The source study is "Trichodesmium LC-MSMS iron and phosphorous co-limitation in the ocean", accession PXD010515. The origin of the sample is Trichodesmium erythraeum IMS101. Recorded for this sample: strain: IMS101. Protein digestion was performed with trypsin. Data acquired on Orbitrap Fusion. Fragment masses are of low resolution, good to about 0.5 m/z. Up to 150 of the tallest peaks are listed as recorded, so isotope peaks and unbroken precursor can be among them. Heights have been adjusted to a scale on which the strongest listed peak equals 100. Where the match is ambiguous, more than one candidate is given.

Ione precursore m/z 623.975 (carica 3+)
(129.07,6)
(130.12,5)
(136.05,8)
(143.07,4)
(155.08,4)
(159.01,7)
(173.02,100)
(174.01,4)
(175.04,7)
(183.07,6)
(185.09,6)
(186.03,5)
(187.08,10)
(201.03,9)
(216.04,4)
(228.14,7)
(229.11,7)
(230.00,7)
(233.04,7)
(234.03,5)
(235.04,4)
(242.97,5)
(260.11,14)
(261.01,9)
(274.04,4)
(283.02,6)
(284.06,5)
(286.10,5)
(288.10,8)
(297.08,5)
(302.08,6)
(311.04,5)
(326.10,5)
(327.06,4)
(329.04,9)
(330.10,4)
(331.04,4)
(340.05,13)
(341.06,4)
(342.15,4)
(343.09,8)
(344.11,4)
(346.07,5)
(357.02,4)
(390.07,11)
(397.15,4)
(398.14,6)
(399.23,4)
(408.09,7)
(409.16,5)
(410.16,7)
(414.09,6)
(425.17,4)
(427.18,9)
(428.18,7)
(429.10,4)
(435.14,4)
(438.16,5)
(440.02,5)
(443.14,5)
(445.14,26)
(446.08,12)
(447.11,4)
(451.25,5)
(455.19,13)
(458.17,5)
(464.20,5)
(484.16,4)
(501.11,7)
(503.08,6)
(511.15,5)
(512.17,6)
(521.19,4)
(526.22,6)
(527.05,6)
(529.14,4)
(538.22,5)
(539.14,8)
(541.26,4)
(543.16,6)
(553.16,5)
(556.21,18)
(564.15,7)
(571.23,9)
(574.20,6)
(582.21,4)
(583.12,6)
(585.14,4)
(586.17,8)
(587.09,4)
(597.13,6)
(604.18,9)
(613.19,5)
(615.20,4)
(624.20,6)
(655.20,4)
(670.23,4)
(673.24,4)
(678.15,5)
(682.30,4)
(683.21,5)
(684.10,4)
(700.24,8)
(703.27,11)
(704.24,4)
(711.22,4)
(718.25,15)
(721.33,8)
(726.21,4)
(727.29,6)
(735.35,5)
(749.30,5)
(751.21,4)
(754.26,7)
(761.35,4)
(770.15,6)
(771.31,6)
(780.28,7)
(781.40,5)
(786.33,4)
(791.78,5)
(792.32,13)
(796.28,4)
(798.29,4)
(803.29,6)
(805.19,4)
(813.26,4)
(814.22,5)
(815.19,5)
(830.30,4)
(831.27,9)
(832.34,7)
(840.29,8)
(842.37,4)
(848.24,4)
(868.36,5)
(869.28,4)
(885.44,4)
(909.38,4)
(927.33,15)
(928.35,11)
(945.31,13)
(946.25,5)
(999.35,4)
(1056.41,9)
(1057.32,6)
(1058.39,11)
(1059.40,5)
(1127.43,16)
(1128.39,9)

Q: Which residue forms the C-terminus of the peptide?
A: R = arginine.

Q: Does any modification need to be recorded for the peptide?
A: Modifications to report: none.

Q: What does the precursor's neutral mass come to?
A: The neutral mass is 1868.903 Da, from (m/z − 1.00728) × 3.

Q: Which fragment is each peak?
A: 159.01 -> imm. W | 175.04 -> y1 | 260.11 -> a2 | 274.04 -> y2 | 288.10 -> b2 | 455.19 -> y8-H2O^2 | 703.27 -> y6 | 704.24 -> y6 13C | 792.32 -> y14^2 | 927.33 -> y8 | 928.35 -> y8 13C | 1056.41 -> y9 | 1057.32 -> y9 13C | 1127.43 -> y10 | 1128.39 -> y10 13C

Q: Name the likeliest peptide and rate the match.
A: TWLDNIAESHSDLNVR - 99%